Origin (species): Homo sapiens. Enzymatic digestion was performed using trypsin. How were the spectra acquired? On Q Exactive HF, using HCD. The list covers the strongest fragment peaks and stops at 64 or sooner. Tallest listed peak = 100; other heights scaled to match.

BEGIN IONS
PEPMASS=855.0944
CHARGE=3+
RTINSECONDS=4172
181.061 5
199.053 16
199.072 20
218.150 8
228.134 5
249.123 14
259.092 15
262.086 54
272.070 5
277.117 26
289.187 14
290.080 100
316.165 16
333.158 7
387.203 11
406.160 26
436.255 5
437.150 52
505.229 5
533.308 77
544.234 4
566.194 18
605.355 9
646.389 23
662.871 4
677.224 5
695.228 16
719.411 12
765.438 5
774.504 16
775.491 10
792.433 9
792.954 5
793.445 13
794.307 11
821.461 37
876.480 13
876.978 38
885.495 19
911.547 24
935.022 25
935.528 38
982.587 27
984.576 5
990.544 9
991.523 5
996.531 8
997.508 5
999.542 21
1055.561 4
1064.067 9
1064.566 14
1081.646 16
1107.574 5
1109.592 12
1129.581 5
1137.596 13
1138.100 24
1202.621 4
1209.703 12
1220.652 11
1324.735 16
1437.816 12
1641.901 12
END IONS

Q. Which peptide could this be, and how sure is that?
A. C[+57.0215]EFEEVQGFLDQVAHKLPFAAK (prob. 99%)

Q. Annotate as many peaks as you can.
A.
mz,ion
218.150,y2
228.134,internal VQ
249.123,internal EF-CO
259.092,internal EE
262.086,a2
272.070,b2-H2O
277.117,internal EF
289.187,y3
290.080,b2
316.165,internal PFA
333.158,internal QGF
387.203,internal PFAA
406.160,internal EFE
436.255,y4
437.150,b3
505.229,internal FEEV
533.308,y5
566.194,b4
605.355,y11²⁺
646.389,y6
662.871,y12²⁺
677.224,b5-H2O
695.228,b5
719.411,y13²⁺
792.954,y14²⁺
794.307,b6
821.461,y15²⁺
876.480,y16-H2O²⁺
876.978,y16-NH3²⁺
885.495,y16²⁺
911.547,y8
935.022,y17²⁺
935.528,y17²⁺ isotope
982.587,y9
990.544,y18-H2O²⁺
999.542,y18²⁺
1055.561,y19-NH3²⁺
1064.067,y19²⁺
1064.566,y19²⁺ isotope
1081.646,y10
1137.596,y20²⁺
1138.100,y20²⁺ isotope
1209.703,y11
1324.735,y12
1437.816,y13
1641.901,y15

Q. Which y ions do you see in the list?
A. y2, y3, y4, y5, y6, y8, y9, y10, y11, y12, y13, y14, y15, y16, y17, y18, y19 and y20.

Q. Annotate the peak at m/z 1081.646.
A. Peak at m/z 1081.646, assigned y10: the last 10 residues (VAHKLPFAAK), charge 1+.

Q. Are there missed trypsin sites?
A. Missed cleavages: 1; C-terminal to K16.